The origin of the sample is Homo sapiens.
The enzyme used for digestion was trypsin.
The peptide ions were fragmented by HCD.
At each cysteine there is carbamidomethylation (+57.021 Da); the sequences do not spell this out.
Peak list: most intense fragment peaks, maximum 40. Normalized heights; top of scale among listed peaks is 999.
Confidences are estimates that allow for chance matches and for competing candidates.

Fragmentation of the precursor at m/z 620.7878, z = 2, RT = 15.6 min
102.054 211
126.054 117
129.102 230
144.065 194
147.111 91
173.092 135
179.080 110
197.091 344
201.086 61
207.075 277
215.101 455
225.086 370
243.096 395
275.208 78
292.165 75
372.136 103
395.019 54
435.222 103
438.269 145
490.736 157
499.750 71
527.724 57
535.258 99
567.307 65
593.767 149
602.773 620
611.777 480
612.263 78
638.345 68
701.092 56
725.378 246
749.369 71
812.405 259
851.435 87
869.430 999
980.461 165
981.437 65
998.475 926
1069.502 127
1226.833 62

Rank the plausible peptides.
* [Acetyl]-EAEGSSAEYKK [99%]

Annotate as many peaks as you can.
102.054 → Imm-E
129.102 → y1-H2O+
144.065 → a1+
147.111 → y1+
173.092 → internal AE-CO
201.086 → internal AE
215.101 → a2+
225.086 → b2-H2O+
243.096 → b2+
275.208 → y2+
292.165 → internal YK
372.136 → b3+
435.222 → y8++
438.269 → y3+
490.736 → y9-H2O++
499.750 → y9++
535.258 → y10++
567.307 → y4+
611.777 → precursor-H2O++
612.263 → precursor-NH3++
638.345 → y5+
725.378 → y6+
812.405 → y7+
851.435 → y8-H2O+
869.430 → y8+
980.461 → y9-H2O+
981.437 → y9-NH3+
998.475 → y9+
1069.502 → y10+

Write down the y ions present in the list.
y1, y2, y3, y4, y5, y6, y7, y8, y9 and y10.

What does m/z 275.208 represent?
m/z: 275.208 | Ion: y2+ | Description: the last 2 residues (KK), charge 1+

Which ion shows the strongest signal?
The peak at m/z 869.430 is the ion y8+, which here means the last 8 residues (GSSAEYKK), charge 1+.